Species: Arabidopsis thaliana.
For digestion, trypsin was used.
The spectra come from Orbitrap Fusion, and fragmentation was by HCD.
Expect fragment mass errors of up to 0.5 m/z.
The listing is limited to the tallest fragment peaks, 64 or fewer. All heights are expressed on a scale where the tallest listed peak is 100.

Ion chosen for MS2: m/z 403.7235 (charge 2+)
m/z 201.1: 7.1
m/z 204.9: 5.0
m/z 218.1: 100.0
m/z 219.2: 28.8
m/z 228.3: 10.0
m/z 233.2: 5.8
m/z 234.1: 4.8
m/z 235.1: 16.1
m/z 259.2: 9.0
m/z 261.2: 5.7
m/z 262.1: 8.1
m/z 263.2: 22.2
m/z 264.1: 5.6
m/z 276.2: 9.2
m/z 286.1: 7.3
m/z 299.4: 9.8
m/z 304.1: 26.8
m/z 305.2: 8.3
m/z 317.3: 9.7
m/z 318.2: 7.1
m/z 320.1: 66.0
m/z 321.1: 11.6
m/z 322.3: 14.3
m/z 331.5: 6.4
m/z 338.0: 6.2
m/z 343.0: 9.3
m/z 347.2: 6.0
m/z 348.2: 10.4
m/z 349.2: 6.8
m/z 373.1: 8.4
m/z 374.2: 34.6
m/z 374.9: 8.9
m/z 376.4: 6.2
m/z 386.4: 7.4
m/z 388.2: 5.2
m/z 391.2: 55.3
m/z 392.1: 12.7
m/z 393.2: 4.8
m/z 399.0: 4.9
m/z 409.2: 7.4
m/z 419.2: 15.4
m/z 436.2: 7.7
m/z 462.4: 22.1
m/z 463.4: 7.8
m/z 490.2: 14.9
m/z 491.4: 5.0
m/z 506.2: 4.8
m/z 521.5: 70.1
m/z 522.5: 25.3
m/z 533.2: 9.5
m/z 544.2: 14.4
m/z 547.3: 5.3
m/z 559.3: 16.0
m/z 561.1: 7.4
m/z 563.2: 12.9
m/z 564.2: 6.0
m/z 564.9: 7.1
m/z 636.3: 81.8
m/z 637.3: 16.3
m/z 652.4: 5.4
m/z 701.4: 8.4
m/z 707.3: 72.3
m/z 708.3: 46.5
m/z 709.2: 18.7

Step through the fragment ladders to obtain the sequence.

Precursor record: m/z 403.7235 | charge 2+ | neutral mass 805.432 Da.

Reading the y ions from the C-terminus, with water plus a proton (19.018) as the start:
y2 218.1: +199.1 = a gap that fits A + K/Q (order open)
y3 317.3: +99.2 = V
y4 374.2: +56.9 = G
y5 521.5: +147.3 = F
y6 636.3: +114.8 = D
y7 707.3: +71.0 = A
Difference between MH+ and the last y ion: 99.1 = V

b ladder, read from the N-terminal end, beginning with a proton (1.007):
b ion 286.1: +285.1 = a gap that fits E + R, or V + W (order open)
b ion 490.2: +204.1 = a gap that fits C + T, or F + G, or G + M(+15.99) (order open)
Subtract the last b ion from the whole peptide (MH+, less water): 298.2 = an unread stretch

Result: VADFGV<gap 199.1>, incomplete where a mass is shown.

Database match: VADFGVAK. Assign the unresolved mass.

199.1 = AK (calculated 199.132)
The peptide's calculated mass is 805.433 Da.

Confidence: 99%
Identified fragments:
y2	218.1
y3	317.3
y4	374.2
y5	521.5
y5²⁺	261.2
y6	636.3
y7	707.3
b3	286.1
b5	490.2
y2-NH3	201.1
b5 isotope	491.4
y5 isotope	522.5
y6 isotope	637.3